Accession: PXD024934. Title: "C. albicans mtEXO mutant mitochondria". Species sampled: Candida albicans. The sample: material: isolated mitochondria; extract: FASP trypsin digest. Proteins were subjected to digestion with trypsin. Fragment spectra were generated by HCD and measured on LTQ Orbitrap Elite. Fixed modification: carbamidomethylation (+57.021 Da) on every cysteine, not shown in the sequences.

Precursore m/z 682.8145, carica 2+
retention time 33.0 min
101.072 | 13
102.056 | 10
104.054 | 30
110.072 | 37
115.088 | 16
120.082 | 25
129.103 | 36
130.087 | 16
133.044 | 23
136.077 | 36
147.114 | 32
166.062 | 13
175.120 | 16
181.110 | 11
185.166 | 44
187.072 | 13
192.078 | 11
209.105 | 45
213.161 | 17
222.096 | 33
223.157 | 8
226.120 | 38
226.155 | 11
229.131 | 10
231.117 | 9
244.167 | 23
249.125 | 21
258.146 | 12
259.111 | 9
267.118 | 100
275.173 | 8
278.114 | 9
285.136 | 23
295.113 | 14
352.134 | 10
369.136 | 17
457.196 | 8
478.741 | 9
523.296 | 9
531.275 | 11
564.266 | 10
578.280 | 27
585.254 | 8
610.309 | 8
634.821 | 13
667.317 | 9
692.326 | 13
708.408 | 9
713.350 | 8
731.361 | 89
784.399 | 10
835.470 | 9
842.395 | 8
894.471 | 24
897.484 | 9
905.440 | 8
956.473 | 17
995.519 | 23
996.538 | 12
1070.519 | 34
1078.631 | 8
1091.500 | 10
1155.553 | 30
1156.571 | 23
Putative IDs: {"MYGGPQPTEEQK": 0.99}
PTMs: none
Precursor mass error: +4.9 ppm
Cleavages seen: 6 of 11
Peak identities: 101.072 -> immonium Q, 102.056 -> immonium E, 104.054 -> immonium M, 129.103 -> y1-H2O, 130.087 -> y1-NH3, 136.077 -> immonium Y, 147.114 -> y1, 258.146 -> y2-NH3, 267.118 -> a2, 275.173 -> y2, 278.114 -> internal YGG, 295.113 -> b2, 352.134 -> b3, 457.196 -> internal PTEE, 478.741 -> y8²⁺, 585.254 -> internal PTEEQ, 713.350 -> y6-H2O, 731.361 -> y6, 842.395 -> y7-NH3, 956.473 -> y8, 1070.519 -> y10